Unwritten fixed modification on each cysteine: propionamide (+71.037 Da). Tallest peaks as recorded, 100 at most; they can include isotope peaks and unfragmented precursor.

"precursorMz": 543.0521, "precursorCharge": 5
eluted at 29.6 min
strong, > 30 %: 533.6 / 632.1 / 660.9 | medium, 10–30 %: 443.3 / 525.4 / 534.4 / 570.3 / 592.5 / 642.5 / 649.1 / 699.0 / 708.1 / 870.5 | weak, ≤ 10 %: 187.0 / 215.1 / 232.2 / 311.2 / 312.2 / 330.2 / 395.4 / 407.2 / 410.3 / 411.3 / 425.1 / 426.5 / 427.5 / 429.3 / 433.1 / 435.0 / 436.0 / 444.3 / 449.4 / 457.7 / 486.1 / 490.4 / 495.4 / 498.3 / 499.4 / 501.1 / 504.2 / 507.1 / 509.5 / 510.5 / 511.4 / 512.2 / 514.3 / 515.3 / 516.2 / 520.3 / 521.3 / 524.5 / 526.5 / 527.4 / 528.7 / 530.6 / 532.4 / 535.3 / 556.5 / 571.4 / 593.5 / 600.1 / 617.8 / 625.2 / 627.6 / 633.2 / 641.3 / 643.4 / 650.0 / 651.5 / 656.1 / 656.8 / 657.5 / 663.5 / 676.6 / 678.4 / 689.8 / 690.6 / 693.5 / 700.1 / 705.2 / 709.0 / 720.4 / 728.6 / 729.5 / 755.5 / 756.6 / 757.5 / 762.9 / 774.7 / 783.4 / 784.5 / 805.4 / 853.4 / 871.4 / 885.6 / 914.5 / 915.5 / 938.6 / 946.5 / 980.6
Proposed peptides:
  ADGAKPSGSGKDDDIIDAEYKEEDGK as its M+1 isotope: 0.99
Molecular formula: C112H176N30O48 | Explained intensity: 19% | Cleavages seen: 4 of 25 | Stretches of unproven order: A1-K5, P6-D14, D17-K26
Peak annotations:
443.3	b5
444.3	b5 13C
592.5	y10 2+
642.5	b14-H2O 2+
649.1	y11 2+
651.5	b14 2+
699.0	b15-H2O 2+
708.1	b15 2+

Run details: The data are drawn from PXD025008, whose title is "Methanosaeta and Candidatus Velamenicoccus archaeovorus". Sample details: run type: fraction series; organism: Methanosaeta and Candidatus Velamenicoccus archaeovorus (enrichment culture); material: cells; medium: methanogenic medium with limonene as carbon source; extract: 10 000 S pellet (10kS cells); fraction: gel slice 04. The protease used was trypsin. Fragmentation was carried out by CID, with LTQ Orbitrap Velos as the instrument. Expect fragment mass errors of up to 0.5 m/z.